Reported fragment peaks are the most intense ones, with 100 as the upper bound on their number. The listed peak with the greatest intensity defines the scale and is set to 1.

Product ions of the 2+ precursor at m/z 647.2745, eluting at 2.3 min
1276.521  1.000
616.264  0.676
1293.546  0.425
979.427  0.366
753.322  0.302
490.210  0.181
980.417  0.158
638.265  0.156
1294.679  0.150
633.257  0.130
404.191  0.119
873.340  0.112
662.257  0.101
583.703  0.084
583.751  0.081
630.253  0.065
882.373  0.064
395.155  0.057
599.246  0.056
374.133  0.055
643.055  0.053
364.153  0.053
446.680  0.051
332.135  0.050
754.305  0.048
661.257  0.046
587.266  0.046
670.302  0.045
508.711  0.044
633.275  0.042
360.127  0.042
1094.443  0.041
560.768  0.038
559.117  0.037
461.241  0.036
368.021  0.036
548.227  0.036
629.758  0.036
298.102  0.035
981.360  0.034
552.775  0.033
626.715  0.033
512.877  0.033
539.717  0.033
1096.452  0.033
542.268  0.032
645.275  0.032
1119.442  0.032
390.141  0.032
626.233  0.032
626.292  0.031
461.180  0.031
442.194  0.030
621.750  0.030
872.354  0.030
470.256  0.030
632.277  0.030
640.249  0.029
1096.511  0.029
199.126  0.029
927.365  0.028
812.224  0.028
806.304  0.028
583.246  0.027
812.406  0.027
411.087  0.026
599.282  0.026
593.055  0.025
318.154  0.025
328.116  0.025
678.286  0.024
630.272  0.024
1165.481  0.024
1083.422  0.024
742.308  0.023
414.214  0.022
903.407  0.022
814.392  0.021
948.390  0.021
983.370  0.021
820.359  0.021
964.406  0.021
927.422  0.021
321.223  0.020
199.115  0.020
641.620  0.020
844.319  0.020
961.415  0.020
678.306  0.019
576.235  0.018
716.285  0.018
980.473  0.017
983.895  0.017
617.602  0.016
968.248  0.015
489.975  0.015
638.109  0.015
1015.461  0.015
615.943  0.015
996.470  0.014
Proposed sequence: QADPEHPDNDR (99%)
PTMs: none
Elemental formula: C51H76N18O22
Monoisotopic mass: 1292.5382 Da
Precursor mass error: -2.9 ppm
Share of listed intensity explained: 42%
Species: Mus musculus
Observed mass: 1292.534 Da
Fragment ions: {"404.191": "y3", "616.264": "y5", "753.322": "y6", "882.373": "y7", "979.427": "y8", "490.210": "y8++", "1094.443": "y9", "1165.481": "y10", "583.246": "y10++", "678.286": "b6", "1119.442": "b10", "599.246": "y5-NH3", "961.415": "y8-H2O", "298.102": "b3-NH3", "395.155": "b4-NH3", "661.257": "b6-NH3", "872.354": "b8-H2O", "873.340": "b8-NH3", "638.265": "precursor-H2O++", "1293.546": "precursor"}

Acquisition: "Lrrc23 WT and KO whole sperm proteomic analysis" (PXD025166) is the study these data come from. The origin of the sample is Mus musculus. Sperm lysed in 6 M urea, methanol-chloroform precipitation, Rapigest, DTT reduction, iodoacetamide alkylation, in-solution trypsin digestion, C18 tip cleanup; nanoLC C18 18-min gradient on timsTOF Pro, positive mode. Sample conditions: material: sperm; genotype: wild type; extract: urea lysate, trypsin digest. Cleavage enzyme: trypsin. The instrument in this experiment was timsTOF Pro.